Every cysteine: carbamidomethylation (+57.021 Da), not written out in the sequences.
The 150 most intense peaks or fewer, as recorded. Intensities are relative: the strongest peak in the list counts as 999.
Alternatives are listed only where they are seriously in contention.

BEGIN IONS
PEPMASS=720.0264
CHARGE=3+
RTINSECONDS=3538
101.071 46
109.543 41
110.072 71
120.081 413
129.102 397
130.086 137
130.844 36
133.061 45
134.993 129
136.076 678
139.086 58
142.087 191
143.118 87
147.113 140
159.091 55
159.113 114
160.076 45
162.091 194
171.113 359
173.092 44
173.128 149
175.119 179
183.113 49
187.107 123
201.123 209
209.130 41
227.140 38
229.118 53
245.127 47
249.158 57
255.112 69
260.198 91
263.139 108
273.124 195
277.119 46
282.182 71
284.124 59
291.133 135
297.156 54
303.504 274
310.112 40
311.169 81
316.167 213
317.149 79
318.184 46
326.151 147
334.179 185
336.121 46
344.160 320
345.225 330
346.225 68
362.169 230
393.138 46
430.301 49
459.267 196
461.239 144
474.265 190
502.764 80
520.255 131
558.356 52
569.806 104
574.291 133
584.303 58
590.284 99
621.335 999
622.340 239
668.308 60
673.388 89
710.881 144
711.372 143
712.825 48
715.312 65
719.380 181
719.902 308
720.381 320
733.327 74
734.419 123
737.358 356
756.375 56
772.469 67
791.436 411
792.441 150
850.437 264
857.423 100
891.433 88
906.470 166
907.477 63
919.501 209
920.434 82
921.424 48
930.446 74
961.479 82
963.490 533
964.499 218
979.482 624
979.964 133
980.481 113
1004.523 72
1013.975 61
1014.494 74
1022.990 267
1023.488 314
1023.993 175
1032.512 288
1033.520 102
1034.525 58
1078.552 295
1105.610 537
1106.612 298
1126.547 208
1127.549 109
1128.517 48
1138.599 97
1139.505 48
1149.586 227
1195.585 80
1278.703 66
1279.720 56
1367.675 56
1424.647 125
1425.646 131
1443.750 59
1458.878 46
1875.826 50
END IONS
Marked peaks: [(175.12, "y1 +R"), (345.23, "y3 +GI"), (474.27, "y4 +E"), (621.34, "y5 +F"), (311.17, "y5²⁺"), (734.42, "y6 +I"), (791.44, "y7 +G"), (906.47, "y8 +D"), (963.49, "y9 +G"), (1126.55, "y10 +Y"), (979.48, "y17²⁺"), (1022.99, "y18²⁺ +S"), (201.12, "b2 +IS"), (1032.51, "b9"), (1195.59, "b10 +Y"), (1424.65, "b13 +GDG"), (712.83, "b13²⁺"), (921.42, "y16-NH3²⁺"), (1013.98, "y18-H2O²⁺"), (183.11, "b2-H2O"), (282.18, "b3-H2O"), (1014.49, "b9-H2O"), (173.13, "a2"), (1004.52, "a9"), (143.12, "int GI-CO"), (159.11, "int SV-CO"), (171.11, "int GI"), (187.11, "int SV"), (263.14, "int VY"), (277.12, "int FE"), (318.18, "int GFL"), (336.12, "int YGD"), (393.14, "int YGDG"), (110.07, "Imm-H"), (120.08, "Imm-F"), (136.08, "Imm-Y"), (346.23, "y3 isotope"), (622.34, "y5 isotope"), (792.44, "y7 isotope"), (907.48, "y8 isotope"), (964.50, "y9 isotope"), (1023.49, "y18²⁺ isotope"), (1023.99, "y18²⁺ 2nd isotope"), (1033.52, "b9 isotope"), (1034.53, "b9 2nd isotope"), (1127.55, "y10 isotope"), (1425.65, "b13 isotope")]
Hits:
#1 ISVYDHGFLYGDGIFEGIR: 99%
Modifications: none
Error: +2.0 ppm
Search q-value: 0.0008
Precursor neutral mass: 2157.057 Da
Residues the ladder does not order: V3-L9, G17-I18

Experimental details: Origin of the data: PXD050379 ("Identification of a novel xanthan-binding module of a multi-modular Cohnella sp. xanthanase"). The sample was obtained from Cohnella sp. Recorded for this sample: strain: 56 VKM B-36720; genome: JAZDQE000000000; material: culture supernatant (secretome); extract: in-gel tryptic digest. Peptides were generated by digestion with trypsin. Fragment spectra were generated by HCD and measured on Q Exactive HF.